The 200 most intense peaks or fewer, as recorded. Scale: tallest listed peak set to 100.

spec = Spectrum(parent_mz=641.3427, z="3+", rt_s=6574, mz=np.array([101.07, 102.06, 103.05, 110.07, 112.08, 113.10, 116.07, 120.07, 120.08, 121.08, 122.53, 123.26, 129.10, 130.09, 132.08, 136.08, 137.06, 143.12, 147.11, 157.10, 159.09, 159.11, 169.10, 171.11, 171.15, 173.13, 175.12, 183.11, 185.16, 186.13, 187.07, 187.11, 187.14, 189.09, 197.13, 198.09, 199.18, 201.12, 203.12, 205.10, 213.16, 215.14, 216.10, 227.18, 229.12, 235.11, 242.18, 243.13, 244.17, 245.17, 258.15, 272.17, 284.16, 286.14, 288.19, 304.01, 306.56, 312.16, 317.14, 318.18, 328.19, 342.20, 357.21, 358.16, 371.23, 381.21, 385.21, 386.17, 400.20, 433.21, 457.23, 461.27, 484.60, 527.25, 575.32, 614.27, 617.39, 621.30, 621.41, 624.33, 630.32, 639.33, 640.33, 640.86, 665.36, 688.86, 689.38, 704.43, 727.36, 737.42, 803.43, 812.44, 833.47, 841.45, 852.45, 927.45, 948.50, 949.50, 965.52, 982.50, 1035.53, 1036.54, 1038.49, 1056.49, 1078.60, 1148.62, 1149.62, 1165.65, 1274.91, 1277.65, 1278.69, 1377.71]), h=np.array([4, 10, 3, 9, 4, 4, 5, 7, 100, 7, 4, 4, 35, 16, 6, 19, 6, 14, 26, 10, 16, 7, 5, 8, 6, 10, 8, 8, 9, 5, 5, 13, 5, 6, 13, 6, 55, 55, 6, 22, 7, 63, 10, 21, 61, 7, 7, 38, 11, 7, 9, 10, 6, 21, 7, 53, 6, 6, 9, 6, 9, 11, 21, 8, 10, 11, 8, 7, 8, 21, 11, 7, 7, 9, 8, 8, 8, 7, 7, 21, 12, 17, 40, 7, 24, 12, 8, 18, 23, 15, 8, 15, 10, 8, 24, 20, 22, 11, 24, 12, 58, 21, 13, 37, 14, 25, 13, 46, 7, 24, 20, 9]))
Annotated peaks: 147.11 y1+, 617.39 y6+, 704.43 y7+, 833.47 y8+, 948.50 y9+, 1035.53 y10+, 1148.62 y11+, 1277.65 y12+, 639.33 y12++, 688.86 y13++, 205.10 b2+, 318.18 b3+, 433.21 b4+, 129.10 y1-H2O+, 130.09 y1-NH3+, 630.32 y12-H2O++, 286.14 internal GID, 328.19 internal DIV, 342.20 internal IDI, 457.23 internal DIVE, 102.06 E immonium, 120.08 F immonium, 121.08 F immonium isotope, 949.50 y9+ isotope, 1036.54 y10+ isotope, 1149.62 y11+ isotope
Possible peptides:
1. FGIDIVELSDESSKVGVK, probability 99%
Chemical formula: C85H140N20O30 | Share of listed intensity explained: 31% | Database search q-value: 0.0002 | From protein: Pyridine nucleotide-disulfide oxidoreductase (trxB_2, A0AAI8ML46) | Species: Helicobacter cinaedi | Measured neutral mass: 1921.006 Da
Another precursor seems to contribute: LLEDFGFSNIK, 2+, precursor 641.84. Ions: 227.18 b2+, 461.27 y4+, 665.36 y6+, 927.45 y8+, 1056.49 y9+

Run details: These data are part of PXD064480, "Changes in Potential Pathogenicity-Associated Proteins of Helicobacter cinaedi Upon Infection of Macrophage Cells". The sample was obtained from Helicobacter cinaedi CCUG 18818 = ATCC BAA-847. Conditions of this sample: strain: ATCC BAA-847. Protein cleavage by trypsin. Tandem mass spectra were obtained on Q Exactive HF.